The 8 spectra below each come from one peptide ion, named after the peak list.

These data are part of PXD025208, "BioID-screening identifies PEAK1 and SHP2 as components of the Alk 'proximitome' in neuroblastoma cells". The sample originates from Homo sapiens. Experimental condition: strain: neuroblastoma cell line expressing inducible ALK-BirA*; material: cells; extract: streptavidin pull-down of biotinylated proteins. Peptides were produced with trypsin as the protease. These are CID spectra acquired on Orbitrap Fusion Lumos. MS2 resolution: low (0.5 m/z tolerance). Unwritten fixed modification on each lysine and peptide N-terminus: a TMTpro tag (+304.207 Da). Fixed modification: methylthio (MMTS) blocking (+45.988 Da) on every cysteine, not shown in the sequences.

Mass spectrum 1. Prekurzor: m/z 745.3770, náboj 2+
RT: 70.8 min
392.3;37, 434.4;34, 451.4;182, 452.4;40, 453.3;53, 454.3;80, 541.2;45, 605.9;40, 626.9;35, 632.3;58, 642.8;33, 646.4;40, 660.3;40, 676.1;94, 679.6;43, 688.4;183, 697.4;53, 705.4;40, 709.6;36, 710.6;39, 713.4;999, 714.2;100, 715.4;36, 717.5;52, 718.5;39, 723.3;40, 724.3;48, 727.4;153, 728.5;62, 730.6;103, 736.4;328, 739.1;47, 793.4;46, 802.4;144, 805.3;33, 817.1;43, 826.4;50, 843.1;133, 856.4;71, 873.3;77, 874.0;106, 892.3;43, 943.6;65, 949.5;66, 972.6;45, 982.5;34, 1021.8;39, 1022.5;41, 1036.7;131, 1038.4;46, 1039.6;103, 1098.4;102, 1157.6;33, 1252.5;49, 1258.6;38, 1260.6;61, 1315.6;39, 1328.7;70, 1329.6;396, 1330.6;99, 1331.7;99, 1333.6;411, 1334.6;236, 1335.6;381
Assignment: SCFPASLTASR, probability 0.90
Chemical formula: C57[13C]7H105N15[15N]2O19S2; Precursor error: +0.3 ppm; Source protein: 7SK snRNA methylphosphate capping enzyme (MEPCE, Q7L2J0); Protein positions: 521-531; Order taken from the database: S6-T8, A9-S10
Fragment ions: parent-H2O^2 at 736.4 | b3 or y7-NH3 at 688.4 | y8 at 802.4 | y10 at 1098.4 | b5 at 856.4 | y9 at 949.5 | b2 at 541.2 | y7 at 705.4 | a3 at 660.3 | b10 at 1315.6 | b1 at 392.3 | b8 at 1157.6

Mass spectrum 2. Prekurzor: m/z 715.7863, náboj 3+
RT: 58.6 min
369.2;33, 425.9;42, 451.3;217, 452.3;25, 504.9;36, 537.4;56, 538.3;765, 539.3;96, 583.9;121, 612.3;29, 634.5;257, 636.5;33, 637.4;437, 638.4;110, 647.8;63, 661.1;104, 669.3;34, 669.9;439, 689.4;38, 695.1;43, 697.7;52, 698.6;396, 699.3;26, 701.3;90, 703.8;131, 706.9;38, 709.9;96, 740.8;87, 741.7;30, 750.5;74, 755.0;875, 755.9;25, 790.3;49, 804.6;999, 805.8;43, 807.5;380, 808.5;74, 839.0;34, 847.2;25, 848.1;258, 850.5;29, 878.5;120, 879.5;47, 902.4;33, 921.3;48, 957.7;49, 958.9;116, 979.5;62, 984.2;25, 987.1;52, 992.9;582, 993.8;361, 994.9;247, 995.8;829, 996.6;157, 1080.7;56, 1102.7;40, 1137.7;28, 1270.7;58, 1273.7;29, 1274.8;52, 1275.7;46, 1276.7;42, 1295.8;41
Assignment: KLGTGTTAGLVSK, probability 0.99
Chemical formula: C77[13C]21H172N18[15N]6O27; Precursor error: +0.9 ppm; Source protein: Histone-lysine N-methyltransferase ASH1L (ASH1L, Q9NR48); Protein positions: 239-251; Order taken from the database: K1-L2, G3-T4
Fragment ions: b11^2 at 804.6 | b10^2 at 755.0 | y2 at 538.3 | b8^2 at 669.9 | y3 at 637.4 | b9^2 at 698.6 | y5 at 807.5 | b12^2 at 848.1 | b7^2 at 634.5 | y1 at 451.3 | b6^2 at 583.9 | y6 at 878.5 | y3 M+1 at 638.4 | b8-H2O^2 at 661.1 | parent-H2O^3 at 709.9 | y2 M+1 at 539.3 | y5 M+1 at 808.5 | y4 at 750.5 | y7 at 979.5 | y8 at 1080.7 | y6 M+1 at 879.5 | b2^2 at 425.9 | y11 at 1295.8 | b4^2 at 504.9 | b2 at 850.5 | y9 at 1137.7 | y1 M+1 at 452.3

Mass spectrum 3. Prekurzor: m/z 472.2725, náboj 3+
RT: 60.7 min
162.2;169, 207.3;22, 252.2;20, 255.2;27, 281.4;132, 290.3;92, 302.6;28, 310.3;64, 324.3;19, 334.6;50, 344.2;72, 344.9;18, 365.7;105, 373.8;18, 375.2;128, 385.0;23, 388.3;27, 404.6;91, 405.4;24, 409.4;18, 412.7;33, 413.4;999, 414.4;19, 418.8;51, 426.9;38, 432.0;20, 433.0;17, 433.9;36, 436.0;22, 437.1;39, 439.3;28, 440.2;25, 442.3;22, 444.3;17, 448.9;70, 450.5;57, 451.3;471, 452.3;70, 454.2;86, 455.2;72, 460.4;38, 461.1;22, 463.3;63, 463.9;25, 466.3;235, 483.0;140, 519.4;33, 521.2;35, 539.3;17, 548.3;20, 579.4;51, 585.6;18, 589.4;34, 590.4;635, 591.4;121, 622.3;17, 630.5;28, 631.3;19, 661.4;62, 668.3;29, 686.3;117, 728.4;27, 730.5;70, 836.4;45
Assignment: TIAPCQK, probability 0.98
Chemical formula: C49[13C]14H109N11[15N]4O16S2; Precursor error: -0.9 ppm; Source protein: Stress-70 protein, mitochondrial (HSPA9, P38646); Protein positions: 362-368; Order taken from the database: T1-I2
Fragment ions: y4^2 at 413.4 | b3 at 590.4 | y1 at 451.3 | parent-H2O^3 at 466.3 | b6^2 at 483.0 | b3 M+1 at 591.4 | y2^2 at 290.3 | y5^2 at 448.9 | y1 M+1 at 452.3 | y2 at 579.4 | b5 at 836.4 | b2 at 519.4 | y3 at 728.4

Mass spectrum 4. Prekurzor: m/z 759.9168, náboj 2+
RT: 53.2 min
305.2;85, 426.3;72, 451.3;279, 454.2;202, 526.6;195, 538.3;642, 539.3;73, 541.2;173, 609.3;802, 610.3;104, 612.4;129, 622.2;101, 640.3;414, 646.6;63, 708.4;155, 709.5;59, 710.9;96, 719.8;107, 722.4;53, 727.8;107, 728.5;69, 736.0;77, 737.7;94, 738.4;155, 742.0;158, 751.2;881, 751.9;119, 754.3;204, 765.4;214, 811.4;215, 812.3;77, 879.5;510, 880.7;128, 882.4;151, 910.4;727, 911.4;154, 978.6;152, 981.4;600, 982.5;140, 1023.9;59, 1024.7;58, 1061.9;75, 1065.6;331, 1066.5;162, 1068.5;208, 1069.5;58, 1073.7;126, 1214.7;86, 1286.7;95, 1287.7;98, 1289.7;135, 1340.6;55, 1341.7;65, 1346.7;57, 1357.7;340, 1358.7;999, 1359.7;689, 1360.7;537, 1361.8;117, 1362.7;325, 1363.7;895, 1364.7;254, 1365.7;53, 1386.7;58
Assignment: CSVNGVASK, probability 0.99
Chemical formula: C51[13C]14H113N13[15N]4O19S2; Precursor error: -0.0 ppm; Source protein: Methylcrotonoyl-CoA carboxylase subunit alpha, mitochondrial (MCCC1, Q96RQ3); Protein positions: 600-608; Order taken from the database: none
Fragment ions: parent-H2O^2 at 751.2 | y3 at 609.3 | b6 at 910.4 | y2 at 538.3 | b7 at 981.4 | y6 at 879.5 | b3 at 640.3 | y8 at 1065.6 | y1 at 451.3 | b5 at 811.4 | y5 at 765.4 | b8 at 1068.5 | b4 at 754.3 | b1 at 454.2 | b2 at 541.2 | y8 M+1 at 1066.5 | y4 at 708.4 | b6 M+1 at 911.4 | y7 at 978.6 | b7 M+1 at 982.5 | a3 at 612.4 | y3 M+1 at 610.3 | b3-H2O at 622.2 | b5 M+1 at 812.3 | y2 M+1 at 539.3 | a1 at 426.3 | y4 M+1 at 709.5 | b8 M+1 at 1069.5

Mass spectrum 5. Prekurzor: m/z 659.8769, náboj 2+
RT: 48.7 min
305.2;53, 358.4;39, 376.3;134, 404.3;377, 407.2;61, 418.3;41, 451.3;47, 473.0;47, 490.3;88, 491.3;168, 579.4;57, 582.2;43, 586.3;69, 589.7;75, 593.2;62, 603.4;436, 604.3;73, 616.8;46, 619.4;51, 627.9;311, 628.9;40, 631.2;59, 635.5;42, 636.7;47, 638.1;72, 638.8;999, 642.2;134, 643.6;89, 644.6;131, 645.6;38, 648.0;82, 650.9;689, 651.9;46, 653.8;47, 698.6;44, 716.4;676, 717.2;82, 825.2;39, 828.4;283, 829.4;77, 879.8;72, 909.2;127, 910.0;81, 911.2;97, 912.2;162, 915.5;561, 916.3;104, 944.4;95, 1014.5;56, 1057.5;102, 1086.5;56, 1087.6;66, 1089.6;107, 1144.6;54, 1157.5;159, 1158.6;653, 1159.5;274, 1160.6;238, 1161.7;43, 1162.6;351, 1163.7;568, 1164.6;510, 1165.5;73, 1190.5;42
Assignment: VSPQPMISR, probability 0.99
Chemical formula: C51[13C]7H100N14[15N]2O16S; Precursor error: -0.5 ppm; Source protein: SLAIN motif-containing protein 2 (SLAIN2, Q9P270); Protein positions: 376-384; Order taken from the database: P3-Q4, P5-M6
Fragment ions: parent-H2O^2 at 650.9 | b4 at 716.4 | y8 at 915.5 | y5 at 603.4 | b1 at 404.3 | y7 at 828.4 | b2 at 491.3 | a1 at 376.3 | y8 M+1 at 916.3 | b7 at 1057.5 | b6 at 944.4 | b4 M+1 at 717.2 | y7 M+1 at 829.4 | y5 M+1 at 604.3 | y5-NH3 at 586.3 | b8 at 1144.6

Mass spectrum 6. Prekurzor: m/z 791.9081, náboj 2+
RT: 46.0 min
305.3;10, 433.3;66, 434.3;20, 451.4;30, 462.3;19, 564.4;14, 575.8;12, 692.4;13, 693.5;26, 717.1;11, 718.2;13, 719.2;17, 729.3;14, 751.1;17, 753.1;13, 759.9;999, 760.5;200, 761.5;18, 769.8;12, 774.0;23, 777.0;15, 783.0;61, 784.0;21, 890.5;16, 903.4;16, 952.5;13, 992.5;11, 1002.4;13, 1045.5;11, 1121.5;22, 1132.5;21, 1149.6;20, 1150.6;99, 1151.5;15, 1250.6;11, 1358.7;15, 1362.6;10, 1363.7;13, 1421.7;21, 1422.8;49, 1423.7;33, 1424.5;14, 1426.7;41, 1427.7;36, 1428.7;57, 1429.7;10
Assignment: EM[Oxidation]VLAQEESAR, probability 0.90
Chemical formula: C59[13C]7H112N16[15N]2O24S; Precursor error: +1.5 ppm; Source protein: ELKS/Rab6-interacting/CAST family member 1 (ERC1, Q8IUD2); Protein positions: 857-867; Order taken from the database: M2-E7, E8-R11
Fragment ions: parent-H2O^2 at 783.0 | b7 at 1121.5 | y10-NH3 at 1132.5 | y10 at 1149.6

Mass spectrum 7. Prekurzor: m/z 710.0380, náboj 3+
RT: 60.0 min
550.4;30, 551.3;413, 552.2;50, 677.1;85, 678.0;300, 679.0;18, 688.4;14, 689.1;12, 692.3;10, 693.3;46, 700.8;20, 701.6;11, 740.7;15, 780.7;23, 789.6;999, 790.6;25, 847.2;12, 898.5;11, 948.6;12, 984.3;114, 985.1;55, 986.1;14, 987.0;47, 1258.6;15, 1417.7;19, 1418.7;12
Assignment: MDPPKNCPGPVYR, probability 0.90
Chemical formula: C81[13C]14H152N20[15N]4O24S3; Precursor error: -0.1 ppm; Source protein: ALK tyrosine kinase receptor (ALK, Q9UM73); Protein positions: 1348-1360; Order taken from the database: M1-D2, P3-C7, P8-R13
Fragment ions: y11^2 at 789.6 | b2 at 551.3 | b2 M+1 at 552.2 | y6 at 688.4

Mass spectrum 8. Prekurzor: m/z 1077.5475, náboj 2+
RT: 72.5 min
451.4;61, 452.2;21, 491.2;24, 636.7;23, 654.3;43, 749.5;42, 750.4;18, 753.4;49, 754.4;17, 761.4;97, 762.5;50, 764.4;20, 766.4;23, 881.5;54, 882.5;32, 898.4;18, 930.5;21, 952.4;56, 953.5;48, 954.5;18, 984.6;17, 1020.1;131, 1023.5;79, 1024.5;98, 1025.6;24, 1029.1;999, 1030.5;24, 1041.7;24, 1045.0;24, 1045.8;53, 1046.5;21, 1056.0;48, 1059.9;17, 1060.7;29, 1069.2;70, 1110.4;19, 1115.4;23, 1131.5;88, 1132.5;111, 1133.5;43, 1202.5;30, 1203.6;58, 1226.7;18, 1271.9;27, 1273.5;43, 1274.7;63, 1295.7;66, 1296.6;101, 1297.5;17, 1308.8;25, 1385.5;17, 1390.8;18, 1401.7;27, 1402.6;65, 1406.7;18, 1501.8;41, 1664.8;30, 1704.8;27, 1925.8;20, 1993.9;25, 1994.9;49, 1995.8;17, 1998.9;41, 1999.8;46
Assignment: GEYVQAAPYYEQYLR, probability 0.90
Chemical formula: C94[13C]7H145N21[15N]2O29; Precursor error: +2.3 ppm; Source protein: Tetratricopeptide repeat protein 28 (TTC28, Q96AY4); Protein positions: 608-622; Order taken from the database: G1-E2, P8-Q12, Y13-R15
Fragment ions: y8 at 1131.5 | b7 at 1023.5 | y3 at 451.4 | b6 at 952.4 | b5 at 881.5 | b4 at 753.4 | y10 at 1273.5 | b3 at 654.3 | b5 M+1 at 882.5 | y9 at 1202.5 | y11 at 1401.7 | b2 at 491.2 | y3 M+1 at 452.2 | b4 M+1 at 754.4